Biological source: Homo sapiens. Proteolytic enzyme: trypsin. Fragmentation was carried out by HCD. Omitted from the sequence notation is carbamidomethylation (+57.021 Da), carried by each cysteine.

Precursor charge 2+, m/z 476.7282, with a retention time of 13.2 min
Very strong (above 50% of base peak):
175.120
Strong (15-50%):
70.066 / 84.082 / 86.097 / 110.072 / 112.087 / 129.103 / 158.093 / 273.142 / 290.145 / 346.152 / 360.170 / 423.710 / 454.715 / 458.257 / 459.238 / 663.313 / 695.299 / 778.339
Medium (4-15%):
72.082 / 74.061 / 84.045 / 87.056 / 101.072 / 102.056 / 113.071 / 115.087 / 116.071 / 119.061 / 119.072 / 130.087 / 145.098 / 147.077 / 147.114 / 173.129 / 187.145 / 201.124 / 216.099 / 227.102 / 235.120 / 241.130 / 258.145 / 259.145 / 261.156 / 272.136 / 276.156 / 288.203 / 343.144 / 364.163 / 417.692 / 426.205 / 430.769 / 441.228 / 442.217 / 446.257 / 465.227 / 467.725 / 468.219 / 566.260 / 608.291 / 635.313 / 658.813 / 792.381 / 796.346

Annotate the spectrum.
m/z 74.061: a1
m/z 84.045: immonium E-H2O
m/z 102.056: immonium E
m/z 112.087: immonium R-NH3
m/z 158.093: y1-NH3
m/z 175.120: y1
m/z 241.130: b2-NH3
m/z 272.136: y2-H2O
m/z 290.145: y2
m/z 417.692: y6-NH3++
m/z 426.205: y6++
m/z 467.725: precursor-H2O++
m/z 468.219: precursor-NH3++
m/z 566.260: y4
m/z 635.313: a5
m/z 663.313: b5
m/z 695.299: y5
m/z 778.339: b6

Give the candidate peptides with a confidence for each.
TREFEDR
Estimated confidence: 0.99

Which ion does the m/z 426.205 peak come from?
The signal at m/z 426.205 corresponds to y6++, namely the last 6 residues (REFEDR), charge 2+.

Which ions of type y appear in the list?
y1, y2, y4, y5 and y6.